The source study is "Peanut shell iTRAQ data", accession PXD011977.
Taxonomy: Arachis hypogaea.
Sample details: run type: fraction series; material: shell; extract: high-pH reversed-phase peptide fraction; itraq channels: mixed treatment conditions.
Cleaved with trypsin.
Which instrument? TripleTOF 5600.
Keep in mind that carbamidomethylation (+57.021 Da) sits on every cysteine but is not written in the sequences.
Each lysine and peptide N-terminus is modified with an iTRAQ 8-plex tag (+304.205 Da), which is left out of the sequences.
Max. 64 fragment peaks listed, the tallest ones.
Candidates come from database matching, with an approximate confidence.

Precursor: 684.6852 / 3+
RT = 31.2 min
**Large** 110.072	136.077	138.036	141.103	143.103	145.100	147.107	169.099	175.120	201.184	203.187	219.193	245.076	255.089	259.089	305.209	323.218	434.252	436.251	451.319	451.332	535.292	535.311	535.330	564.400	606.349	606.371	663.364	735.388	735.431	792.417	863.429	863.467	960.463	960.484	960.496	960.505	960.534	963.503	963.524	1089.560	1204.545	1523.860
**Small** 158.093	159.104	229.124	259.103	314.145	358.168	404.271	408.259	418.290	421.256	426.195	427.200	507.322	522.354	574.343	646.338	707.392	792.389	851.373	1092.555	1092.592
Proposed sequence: MVAELDEPAEQNFVR (99%)
PTMs: only the fixed ones
Theoretical neutral mass: 2051.0300 Da
Intensity explained: 36%
Bonds covered: 13 of 14
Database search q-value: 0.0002
Neutral mass: 2051.034 Da
Residues the ladder does not order: F13-V14
Peak assignments: 175.120 y1 +R, 421.256 y3 +FV, 535.292 y4 +N, 663.364 y5 +Q, 792.389 y6 +E, 863.429 y7 +A, 960.484 y8 +P, 1204.545 y10 +DE, 436.251 b1 +M, 535.330 b2 +V, 606.349 b3 +A, 735.388 b4 +E, 963.503 b6 +LD, 1092.555 b7 +E, 158.093 y1-NH3, 646.338 y5-NH3, 408.259 a1, 507.322 a2, 426.195 internal-PAEQ, 305.209 intact tag